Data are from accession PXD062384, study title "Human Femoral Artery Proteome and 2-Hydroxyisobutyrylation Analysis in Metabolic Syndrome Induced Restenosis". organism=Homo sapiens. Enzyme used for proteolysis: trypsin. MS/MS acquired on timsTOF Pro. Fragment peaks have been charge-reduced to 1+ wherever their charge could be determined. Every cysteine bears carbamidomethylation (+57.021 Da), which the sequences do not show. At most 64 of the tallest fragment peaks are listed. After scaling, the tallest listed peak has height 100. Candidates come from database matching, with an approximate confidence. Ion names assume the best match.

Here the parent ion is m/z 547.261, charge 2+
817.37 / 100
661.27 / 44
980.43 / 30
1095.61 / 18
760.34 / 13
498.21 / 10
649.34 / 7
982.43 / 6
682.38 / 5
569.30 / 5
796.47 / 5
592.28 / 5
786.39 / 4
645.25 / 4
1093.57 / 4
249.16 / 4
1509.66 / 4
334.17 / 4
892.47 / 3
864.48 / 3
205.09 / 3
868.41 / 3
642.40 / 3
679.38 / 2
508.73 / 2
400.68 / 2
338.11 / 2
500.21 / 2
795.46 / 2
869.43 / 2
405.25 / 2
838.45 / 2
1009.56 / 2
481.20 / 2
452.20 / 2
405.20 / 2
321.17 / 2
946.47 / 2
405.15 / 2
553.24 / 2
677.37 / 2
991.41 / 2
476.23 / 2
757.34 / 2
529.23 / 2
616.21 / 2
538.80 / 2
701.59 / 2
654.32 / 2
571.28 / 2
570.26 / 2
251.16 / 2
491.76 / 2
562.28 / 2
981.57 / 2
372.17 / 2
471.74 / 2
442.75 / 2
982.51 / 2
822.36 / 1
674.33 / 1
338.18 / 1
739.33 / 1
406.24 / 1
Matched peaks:
- 249.16: a(2)
- 334.17: b(3)
- 338.18: y(2)
- 498.21: y(3)
- 661.27: y(4)
- 760.34: y(5)
- 817.37: y(6)
- 980.43: y(7)
Peptide: LYGVYCYR (0.99)
Molecular formula: C51H72N12O13S; Share of listed intensity explained: 57%; Cleavages seen: 6 of 7; Protein: Hyaluronan and proteoglycan link protein 3 (HAPLN3, Q96S86); Residues: 351-358; Taxon: Homo sapiens; Residues whose order the peaks leave open: Y7-R8